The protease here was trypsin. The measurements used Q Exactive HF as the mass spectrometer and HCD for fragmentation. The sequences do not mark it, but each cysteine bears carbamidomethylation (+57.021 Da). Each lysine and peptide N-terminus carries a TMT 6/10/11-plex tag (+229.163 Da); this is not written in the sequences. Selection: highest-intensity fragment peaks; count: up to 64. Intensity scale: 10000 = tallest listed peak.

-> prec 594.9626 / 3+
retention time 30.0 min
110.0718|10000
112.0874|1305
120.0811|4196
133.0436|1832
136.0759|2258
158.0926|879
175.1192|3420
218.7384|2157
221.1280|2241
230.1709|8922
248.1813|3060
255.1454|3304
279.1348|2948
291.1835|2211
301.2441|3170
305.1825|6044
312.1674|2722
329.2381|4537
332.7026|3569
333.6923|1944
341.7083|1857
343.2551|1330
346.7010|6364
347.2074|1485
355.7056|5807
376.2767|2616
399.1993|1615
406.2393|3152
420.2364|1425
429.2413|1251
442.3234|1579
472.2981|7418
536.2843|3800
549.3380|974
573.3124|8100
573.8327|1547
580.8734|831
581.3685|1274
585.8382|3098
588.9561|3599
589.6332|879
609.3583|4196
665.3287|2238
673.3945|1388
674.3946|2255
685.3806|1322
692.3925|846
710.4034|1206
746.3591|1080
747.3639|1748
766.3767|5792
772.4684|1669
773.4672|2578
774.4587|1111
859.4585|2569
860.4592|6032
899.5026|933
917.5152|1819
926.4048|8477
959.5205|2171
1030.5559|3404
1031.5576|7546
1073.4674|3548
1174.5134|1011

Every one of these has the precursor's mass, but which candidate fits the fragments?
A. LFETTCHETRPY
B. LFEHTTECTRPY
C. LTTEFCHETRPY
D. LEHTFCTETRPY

Final answer: D, LEHTFCTETRPY.

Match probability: 99%
Peak annotations: 110.0718 (H immonium); 112.0874 (R-NH3 immonium); 120.0811 (F immonium); 133.0436 (C(cam) immonium); 136.0759 (Y immonium); 230.1709 (cleaved tag); 279.1348 (y2); 305.1825 (b3 2+); 343.2551 (b1); 346.7010 (b4-H2O 2+); 355.7056 (b4 2+); 420.2364 (b5-H2O 2+); 429.2413 (b5 2+); 472.2981 (b2); 536.2843 (y4); 581.3685 (a3); 588.9561 (prec-H2O 3+); 609.3583 (b3); 665.3287 (y5); 692.3925 (b4-H2O); 710.4034 (b4); 766.3767 (y6); 926.4048 (y7); 1073.4674 (y8); 1174.5134 (y9)